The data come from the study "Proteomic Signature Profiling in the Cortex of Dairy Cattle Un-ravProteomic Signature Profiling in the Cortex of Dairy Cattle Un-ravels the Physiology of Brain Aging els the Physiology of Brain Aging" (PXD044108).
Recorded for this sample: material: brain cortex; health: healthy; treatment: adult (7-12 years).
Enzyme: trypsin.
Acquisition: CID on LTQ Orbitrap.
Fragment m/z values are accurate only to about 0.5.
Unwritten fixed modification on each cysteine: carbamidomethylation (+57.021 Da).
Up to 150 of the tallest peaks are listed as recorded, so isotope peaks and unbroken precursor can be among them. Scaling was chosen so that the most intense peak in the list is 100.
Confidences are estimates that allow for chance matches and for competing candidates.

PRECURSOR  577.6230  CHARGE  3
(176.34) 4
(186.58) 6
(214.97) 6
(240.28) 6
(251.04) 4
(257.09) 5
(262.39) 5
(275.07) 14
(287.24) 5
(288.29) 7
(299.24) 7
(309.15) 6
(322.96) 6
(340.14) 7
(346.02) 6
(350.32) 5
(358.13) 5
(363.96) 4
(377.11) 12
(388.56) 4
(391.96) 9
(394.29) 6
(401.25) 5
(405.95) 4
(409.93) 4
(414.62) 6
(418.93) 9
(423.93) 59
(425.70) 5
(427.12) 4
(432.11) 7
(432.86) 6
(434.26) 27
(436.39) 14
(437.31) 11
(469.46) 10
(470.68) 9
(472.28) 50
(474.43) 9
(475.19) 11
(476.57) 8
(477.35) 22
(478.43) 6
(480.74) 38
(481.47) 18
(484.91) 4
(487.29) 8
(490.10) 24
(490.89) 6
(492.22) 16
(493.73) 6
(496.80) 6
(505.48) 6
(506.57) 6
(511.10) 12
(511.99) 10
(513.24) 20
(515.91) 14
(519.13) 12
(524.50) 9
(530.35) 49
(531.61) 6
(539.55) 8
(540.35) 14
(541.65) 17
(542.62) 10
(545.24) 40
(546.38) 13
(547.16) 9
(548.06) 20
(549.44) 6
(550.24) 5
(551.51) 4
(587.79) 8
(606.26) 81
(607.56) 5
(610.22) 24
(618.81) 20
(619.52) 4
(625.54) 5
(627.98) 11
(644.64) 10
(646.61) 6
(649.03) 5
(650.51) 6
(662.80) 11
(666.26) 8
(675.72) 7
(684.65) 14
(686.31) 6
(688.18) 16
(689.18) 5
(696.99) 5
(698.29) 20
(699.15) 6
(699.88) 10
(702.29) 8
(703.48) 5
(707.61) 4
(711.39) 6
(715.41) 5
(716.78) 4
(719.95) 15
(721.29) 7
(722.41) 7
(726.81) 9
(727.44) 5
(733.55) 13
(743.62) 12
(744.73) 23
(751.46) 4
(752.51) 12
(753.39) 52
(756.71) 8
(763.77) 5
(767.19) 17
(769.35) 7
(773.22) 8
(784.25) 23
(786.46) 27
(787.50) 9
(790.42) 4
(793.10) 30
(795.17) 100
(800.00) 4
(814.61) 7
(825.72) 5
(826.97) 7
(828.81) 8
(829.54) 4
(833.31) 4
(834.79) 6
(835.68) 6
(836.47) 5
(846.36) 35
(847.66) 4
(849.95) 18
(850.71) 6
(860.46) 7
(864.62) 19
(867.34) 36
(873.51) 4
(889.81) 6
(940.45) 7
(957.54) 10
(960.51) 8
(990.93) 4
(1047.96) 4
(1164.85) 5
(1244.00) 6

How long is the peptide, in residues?
Residue count: 15.

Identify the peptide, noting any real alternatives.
{"AATSRYTLNFEMAQK": "confident"}

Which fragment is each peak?
275.07: y2, 423.93: b8-H2O^2, 434.26: y7^2, 477.35: y4, 478.43: y4 13C, 480.74: b9-H2O^2, 487.29: b5, 490.10: b9^2, 530.35: y13^3, 541.65: y9^2, 606.26: y5, 627.98: b11^2, 719.95: b13-H2O^2, 744.73: y12^2, 751.46: b7, 753.39: y6, 793.10: b14^2, 795.17: y13^2, 864.62: b8, 867.34: y7

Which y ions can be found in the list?
y2, y4, y5, y6, y7, y9, y12 and y13.

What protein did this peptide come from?
Versican core protein (VCAN, P81282), residues 157 to 171.

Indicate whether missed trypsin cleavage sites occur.
1, namely after R5.

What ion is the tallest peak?
m/z: 795.17 | Ion: y13^2 | Description: the last 13 residues (TSRYTLNFEMAQK), charge 2+